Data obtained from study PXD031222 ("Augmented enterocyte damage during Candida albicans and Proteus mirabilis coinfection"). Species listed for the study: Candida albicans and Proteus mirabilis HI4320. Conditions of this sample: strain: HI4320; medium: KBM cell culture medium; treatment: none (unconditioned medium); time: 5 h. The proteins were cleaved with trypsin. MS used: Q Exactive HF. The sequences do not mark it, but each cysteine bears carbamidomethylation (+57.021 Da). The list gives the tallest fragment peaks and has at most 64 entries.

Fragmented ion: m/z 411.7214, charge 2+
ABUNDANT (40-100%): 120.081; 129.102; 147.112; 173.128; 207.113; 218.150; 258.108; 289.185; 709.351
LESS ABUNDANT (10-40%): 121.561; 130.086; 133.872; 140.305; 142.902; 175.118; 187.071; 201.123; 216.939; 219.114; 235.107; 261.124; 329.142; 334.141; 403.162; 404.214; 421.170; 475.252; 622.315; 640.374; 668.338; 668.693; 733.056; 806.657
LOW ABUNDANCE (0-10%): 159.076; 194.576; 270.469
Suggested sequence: ISFADAAK 0.99
Modified residues: none
Formula: C37H59N9O12
Calculated mass: 821.4283 Da
Precursor mass error: -0.1 ppm
Intensity explained: 80%
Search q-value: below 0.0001
Protein match: Chaperone SurA (surA, B4F2I0)
Taxon: Proteus mirabilis
Measured neutral mass: 821.428 Da
Peak annotations:
147.112	y(1)
218.150	y(2)
289.185	y(3)
404.214	y(4)
475.252	y(5)
622.315	y(6)
709.351	y(7)
201.123	b(2)
129.102	y(1)-H2O
130.086	y(1)-NH3
173.128	a(2)
159.076	int. AD-CO
187.071	int. AD
207.113	int. SF-CO
219.114	int. FA
235.107	int. SF
258.108	int. ADA
334.141	int. FAD
421.170	int. SFAD
120.081	imm. F